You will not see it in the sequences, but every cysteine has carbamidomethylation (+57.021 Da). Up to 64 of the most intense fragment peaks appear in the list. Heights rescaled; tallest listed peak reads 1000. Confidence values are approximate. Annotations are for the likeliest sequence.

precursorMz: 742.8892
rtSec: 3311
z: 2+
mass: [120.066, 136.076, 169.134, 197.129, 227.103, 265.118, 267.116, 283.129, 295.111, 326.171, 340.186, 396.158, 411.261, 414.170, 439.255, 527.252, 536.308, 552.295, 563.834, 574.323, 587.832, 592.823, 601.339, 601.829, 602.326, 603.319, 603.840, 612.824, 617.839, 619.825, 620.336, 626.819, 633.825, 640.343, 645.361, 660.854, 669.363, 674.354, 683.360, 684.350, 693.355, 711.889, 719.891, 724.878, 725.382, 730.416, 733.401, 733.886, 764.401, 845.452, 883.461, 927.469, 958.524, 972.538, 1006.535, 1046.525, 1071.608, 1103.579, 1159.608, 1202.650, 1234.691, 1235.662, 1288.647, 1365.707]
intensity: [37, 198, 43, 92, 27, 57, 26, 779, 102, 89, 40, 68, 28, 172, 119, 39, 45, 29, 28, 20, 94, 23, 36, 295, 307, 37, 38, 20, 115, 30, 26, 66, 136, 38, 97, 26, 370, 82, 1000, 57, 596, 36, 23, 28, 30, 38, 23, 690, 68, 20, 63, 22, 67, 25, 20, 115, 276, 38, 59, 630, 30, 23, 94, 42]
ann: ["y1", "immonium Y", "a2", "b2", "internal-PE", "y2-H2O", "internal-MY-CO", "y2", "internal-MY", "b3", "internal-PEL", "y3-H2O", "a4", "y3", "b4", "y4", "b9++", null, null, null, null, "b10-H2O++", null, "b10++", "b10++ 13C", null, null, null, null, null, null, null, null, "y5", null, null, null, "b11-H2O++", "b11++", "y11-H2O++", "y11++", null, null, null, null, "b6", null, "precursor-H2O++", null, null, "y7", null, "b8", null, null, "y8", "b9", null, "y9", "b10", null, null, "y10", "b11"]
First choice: VPELYKDLLMYT
Estimated confidence: 99%
Close rivals: none
Mods: none
Formula: C70H109N13O20S
Calculated mass: 1483.7633 Da
Matched intensity: 81%
Neutral mass: 1483.764 Da

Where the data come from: Experimental condition: run type: standard. Peptide fragmentation: HCD. The peptides are synthetic standards.